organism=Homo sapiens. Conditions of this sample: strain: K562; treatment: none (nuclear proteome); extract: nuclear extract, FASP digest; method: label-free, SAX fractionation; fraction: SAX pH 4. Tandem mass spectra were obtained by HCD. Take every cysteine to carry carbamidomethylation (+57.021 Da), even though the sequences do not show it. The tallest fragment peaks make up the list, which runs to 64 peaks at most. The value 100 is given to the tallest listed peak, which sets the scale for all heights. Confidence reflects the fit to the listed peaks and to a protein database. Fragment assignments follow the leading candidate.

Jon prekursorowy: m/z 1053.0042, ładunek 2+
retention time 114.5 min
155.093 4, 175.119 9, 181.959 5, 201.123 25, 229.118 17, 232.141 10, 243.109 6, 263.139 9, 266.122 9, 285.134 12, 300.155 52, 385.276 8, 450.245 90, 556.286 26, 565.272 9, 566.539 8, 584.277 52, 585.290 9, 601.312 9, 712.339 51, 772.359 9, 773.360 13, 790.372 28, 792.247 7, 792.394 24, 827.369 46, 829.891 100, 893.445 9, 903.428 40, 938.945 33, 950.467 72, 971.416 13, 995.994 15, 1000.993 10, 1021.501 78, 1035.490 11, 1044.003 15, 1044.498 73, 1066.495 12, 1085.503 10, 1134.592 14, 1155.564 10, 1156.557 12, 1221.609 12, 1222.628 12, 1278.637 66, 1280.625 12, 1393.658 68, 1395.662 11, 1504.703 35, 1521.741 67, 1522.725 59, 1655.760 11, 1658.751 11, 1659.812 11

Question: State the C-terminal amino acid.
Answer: Arginine (R)

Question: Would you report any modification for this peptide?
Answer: None.

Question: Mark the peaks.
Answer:
- 175.119: y1
- 232.141: y2
- 450.245: y4
- 565.272: y5
- 792.394: y8
- 893.445: y9
- 950.467: y10
- 1021.501: y11
- 1134.592: y12
- 1221.609: y13
- 1278.637: y14
- 1393.658: y15
- 1521.741: y16
- 829.891: y17(2+)
- 903.428: y18(2+)
- 938.945: y19(2+)
- 229.118: b2
- 300.155: b3
- 584.277: b5
- 712.339: b6
- 827.369: b7
- 971.416: b9
- 1655.760: b17
- 1504.703: y16-NH3
- 1066.495: b10-H2O
- 1522.725: b16-H2O
- 201.123: a2
- 556.286: a5
- 1044.003: precursor-H2O(2+)
- 1044.498: precursor-NH3(2+)
- 266.122: int(HQ)
- 285.134: int(FH)

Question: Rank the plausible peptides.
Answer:
1) DIAFHQDGSLAGTGGLDAFGR [high]

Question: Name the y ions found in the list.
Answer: y1, y2, y4, y5, y8, y9, y10, y11, y12, y13, y14, y15, y16, y17, y18 and y19.